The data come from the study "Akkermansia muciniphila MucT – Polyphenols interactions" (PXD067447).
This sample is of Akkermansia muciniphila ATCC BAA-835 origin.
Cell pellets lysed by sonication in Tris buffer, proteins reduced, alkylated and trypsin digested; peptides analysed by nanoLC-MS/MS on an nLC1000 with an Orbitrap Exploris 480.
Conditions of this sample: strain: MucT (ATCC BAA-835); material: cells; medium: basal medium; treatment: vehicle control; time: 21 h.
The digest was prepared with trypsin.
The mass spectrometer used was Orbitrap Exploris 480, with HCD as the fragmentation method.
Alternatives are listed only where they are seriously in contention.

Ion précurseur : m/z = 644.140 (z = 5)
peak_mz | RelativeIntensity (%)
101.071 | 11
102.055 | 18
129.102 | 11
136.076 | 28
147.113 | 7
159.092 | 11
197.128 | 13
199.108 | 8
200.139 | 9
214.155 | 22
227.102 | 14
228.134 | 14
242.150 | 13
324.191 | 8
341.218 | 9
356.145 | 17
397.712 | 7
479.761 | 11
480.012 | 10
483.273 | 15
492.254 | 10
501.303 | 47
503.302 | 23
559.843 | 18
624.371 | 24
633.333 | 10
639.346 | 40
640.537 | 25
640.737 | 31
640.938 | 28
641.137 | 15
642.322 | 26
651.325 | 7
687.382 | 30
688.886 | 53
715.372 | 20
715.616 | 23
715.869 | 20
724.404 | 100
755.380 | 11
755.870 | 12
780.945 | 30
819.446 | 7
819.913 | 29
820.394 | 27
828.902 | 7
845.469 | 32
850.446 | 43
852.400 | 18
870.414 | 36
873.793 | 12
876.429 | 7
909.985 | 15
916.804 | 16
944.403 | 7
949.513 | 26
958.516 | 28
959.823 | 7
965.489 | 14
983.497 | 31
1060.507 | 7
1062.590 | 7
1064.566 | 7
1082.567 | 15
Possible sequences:
1. QLVQEYGREPTPEEIAEEIHLPVERVR [99%]
PTMs: none
Molecular formula: C141H226N40O46
Matched intensity: 62%
Cleavages seen: 13 of 26
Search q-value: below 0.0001
From protein: RNA polymerase sigma factor SigA (sigA, B2UM02)
Position in protein: 541-567
Organism: Akkermansia muciniphila
Residues whose order the peaks leave open: Q1-L2, Y6-T11, H20-R27
Assigned peaks: 724.404: y12^2+, 688.886: y11^2+, 639.346: y16^3+, 845.469: y14^2+, 640.737: prec-NH3^5+, 780.945: y13^2+, 136.076: imm(Y), 640.938: prec-NH3^5+ M+1, 958.516: y16^2+, 949.513: y16-H2O^2+, 642.322: b11-H2O^2+, 640.537: prec-H2O^5+, 624.371: y10^2+, 503.302: y8^2+, 214.155: a2, 559.843: y9^2+, 102.055: imm(E), 356.145: internal PEE, 916.804: y23^3+, 483.273: y12^3+, 641.137: prec-NH3^5+ M+2, 909.985: y15^2+, 227.102: internal EP, 228.134: internal VQ, 242.150: b2, 197.128: internal PV, 755.870: b13-NH3^2+, 873.793: y22^3+, 101.071: a1, 200.139: internal VQ-CO, 341.218: b3, 199.108: internal PT, 324.191: b3-NH3, 876.429: b15-H2O^2+, 651.325: b11^2+, 828.902: b14^2+